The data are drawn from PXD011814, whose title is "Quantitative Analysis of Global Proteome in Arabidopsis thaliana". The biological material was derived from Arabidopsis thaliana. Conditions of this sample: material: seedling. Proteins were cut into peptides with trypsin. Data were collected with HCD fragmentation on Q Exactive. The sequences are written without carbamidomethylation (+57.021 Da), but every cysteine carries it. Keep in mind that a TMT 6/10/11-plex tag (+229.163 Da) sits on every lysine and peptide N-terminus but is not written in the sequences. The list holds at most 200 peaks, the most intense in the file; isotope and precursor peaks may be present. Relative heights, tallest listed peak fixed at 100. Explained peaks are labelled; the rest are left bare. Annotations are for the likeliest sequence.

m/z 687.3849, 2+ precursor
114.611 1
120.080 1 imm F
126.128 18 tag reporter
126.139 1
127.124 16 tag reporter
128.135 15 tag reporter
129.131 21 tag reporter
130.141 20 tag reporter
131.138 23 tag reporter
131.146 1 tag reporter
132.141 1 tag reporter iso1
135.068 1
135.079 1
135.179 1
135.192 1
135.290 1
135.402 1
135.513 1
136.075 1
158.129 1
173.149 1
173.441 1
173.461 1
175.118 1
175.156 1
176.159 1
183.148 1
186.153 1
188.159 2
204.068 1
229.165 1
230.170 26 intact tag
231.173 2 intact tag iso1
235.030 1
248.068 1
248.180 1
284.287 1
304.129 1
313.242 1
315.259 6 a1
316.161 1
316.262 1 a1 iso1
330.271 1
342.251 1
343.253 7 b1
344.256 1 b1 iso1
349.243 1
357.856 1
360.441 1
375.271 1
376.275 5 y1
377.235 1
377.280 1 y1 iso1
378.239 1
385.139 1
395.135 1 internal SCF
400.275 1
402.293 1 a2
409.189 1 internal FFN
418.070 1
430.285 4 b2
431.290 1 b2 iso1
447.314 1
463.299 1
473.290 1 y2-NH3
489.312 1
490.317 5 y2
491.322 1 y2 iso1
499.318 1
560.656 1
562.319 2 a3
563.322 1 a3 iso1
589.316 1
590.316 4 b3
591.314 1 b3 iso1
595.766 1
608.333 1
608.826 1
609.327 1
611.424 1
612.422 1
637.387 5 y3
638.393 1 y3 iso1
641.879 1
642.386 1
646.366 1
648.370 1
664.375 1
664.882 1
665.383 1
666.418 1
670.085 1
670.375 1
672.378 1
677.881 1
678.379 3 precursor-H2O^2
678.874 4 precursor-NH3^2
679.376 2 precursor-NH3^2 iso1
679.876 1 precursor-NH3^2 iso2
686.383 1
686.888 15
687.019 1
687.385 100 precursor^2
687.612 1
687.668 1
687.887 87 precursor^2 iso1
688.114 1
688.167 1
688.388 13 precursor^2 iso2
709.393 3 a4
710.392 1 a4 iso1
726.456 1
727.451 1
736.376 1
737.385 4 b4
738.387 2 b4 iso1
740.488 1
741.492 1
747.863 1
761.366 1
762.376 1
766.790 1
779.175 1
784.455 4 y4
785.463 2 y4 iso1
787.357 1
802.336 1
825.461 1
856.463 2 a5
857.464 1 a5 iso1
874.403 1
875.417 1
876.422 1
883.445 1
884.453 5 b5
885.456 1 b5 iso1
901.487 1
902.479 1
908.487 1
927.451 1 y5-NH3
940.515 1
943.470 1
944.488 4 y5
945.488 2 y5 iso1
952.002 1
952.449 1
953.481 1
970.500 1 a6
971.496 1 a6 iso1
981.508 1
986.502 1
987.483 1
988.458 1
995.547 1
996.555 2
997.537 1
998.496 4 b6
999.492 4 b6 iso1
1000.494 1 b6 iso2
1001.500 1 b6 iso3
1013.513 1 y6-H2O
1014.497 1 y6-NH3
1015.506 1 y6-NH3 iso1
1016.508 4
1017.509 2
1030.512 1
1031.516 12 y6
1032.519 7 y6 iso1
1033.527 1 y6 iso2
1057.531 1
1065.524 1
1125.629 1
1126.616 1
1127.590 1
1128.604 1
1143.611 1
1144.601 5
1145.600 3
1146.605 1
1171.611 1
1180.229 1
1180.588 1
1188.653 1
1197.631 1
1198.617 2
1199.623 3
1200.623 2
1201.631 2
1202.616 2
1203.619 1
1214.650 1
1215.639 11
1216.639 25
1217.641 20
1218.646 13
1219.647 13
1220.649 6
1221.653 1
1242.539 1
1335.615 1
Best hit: LSCFFNK, probability 99%
Molecular formula: C58[13C]8H102N12[15N]2O15S; Theoretical neutral mass: 1372.7579 Da; Precursor error: -1.9 ppm; Intensity explained: 71%; Bond coverage: 6 of 6; Observed mass: 1372.755 Da